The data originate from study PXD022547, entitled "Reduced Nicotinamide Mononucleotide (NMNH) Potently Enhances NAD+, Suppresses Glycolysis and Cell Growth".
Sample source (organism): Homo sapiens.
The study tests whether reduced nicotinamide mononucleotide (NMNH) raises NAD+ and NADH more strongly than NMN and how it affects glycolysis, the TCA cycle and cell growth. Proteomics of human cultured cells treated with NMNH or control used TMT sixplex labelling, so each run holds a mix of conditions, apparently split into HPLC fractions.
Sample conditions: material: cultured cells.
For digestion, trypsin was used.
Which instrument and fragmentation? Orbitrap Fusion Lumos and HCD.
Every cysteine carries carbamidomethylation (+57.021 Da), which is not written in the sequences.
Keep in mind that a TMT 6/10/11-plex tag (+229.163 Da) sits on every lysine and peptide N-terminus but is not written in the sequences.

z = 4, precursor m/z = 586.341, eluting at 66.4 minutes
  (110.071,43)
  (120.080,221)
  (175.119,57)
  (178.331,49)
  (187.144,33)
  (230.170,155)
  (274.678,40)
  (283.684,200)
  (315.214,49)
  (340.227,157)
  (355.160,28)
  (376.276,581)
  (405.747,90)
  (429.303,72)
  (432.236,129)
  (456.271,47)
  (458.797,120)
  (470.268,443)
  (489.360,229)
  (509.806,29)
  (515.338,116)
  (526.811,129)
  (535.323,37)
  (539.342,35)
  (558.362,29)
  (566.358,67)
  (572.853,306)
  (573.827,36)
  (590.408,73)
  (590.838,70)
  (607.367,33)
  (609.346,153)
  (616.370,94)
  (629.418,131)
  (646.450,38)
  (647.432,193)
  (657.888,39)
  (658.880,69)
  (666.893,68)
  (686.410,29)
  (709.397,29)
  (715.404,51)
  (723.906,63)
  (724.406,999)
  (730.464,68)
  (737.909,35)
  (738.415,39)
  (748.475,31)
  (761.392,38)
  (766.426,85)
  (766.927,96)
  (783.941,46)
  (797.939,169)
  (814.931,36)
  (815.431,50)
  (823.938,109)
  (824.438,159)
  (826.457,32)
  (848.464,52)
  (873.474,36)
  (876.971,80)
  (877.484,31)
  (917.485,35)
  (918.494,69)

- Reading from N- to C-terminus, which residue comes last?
  It is lysine (K).

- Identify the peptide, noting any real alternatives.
  LSEKLDSTDFTGTIK [0.99]

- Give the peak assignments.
  120.080 is immonium F | 230.170 is intact tag | 315.214 is y4-H2O++ | 376.276 is y1+ | 458.797 is b4++ | 489.360 is y2+ | 515.338 is b5++ | 572.853 is b6++ | 590.408 is y3+ | 607.367 is b7-H2O++ | 616.370 is b7++ | 629.418 is y4-H2O+ | 647.432 is y4+ | 657.888 is b8-H2O++ | 666.893 is b8++ | 715.404 is b9-H2O++ | 724.406 is b9++ | 730.464 is y5-H2O+ | 748.475 is y5+ | 797.939 is b10++ | 848.464 is b11++ | 876.971 is b12++ | 918.494 is b13-H2O++